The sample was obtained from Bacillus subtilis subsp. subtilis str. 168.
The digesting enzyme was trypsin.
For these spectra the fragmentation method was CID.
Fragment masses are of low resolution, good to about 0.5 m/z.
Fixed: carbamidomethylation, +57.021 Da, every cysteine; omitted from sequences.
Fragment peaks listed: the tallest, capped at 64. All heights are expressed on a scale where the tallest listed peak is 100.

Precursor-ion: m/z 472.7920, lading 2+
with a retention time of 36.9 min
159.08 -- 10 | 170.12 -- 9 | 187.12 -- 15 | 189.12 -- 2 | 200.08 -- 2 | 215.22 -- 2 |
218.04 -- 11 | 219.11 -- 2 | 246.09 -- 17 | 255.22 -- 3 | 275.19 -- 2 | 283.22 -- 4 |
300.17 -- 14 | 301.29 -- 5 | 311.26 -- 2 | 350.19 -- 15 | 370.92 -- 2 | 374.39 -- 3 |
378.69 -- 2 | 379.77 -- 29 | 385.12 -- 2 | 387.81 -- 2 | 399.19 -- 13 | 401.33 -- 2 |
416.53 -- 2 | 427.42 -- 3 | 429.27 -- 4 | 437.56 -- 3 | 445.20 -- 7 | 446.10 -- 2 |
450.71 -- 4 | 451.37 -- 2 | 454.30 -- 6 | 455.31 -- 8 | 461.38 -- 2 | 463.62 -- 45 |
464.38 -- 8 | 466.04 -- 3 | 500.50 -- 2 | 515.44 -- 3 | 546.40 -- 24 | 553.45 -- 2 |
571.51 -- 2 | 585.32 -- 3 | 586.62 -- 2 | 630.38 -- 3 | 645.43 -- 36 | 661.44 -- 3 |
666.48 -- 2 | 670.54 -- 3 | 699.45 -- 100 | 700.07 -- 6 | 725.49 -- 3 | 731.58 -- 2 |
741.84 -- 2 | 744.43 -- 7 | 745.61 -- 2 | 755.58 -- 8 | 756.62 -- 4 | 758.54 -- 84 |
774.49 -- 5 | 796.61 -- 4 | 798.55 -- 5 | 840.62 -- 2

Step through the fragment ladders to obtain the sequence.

Precursor m/z 472.7920, charge 2+, neutral mass 943.569 Da.

The y series is read from the C-terminus and starts from water plus a proton (19.018):
y2 275.19: +256.17 = perhaps K/Q + K/Q
y3 374.39: +99.20 = V
y4 445.20: +70.81 = A
y5 546.40: +101.20 = T
y6 645.43: +99.03 = V
y7 758.54: +113.11 = L/I
From the end of the y ladder to the whole peptide (MH+): 186.04 = perhaps W, or A + D, or E + G, or S + V (order unknown)

b ions, from the N-terminus, starting at a proton (1.007):
b? 187.12: +186.11 = perhaps W, or A + D, or E + G, or S + V (order unknown)
b? 300.17: +113.05 = L/I
b? 399.19: +99.02 = V
b? 571.51: +172.32 = perhaps A + T, or D + G (order unknown)
b? 670.54: +99.03 = V
b? 798.55: +128.01 = K/Q
Final b -> MH+ less water: 128.02 = K/Q

Putting the steps together: [186.11]LVTAV(K/Q)(K/Q). This is not a full sequence. Read L as L or I.

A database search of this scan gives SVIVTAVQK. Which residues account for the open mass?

- SV: calculated 186.100, observed 186.11
The peptide's calculated mass is 943.570 Da.

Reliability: 99%
What each peak is: 159.08 = a2+; 170.12 = b2-NH3+; 187.12 = b2+; 275.19 = y2+; 300.17 = b3+; 374.39 = y3+; 379.77 = y7++; 399.19 = b4+; 429.27 = y8++; 445.20 = y4+; 446.10 = y4+ iso1; 463.62 = p-H2O++; 546.40 = y5+; 571.51 = b6+; 645.43 = y6+; 670.54 = b7+; 758.54 = y7+; 798.55 = b8+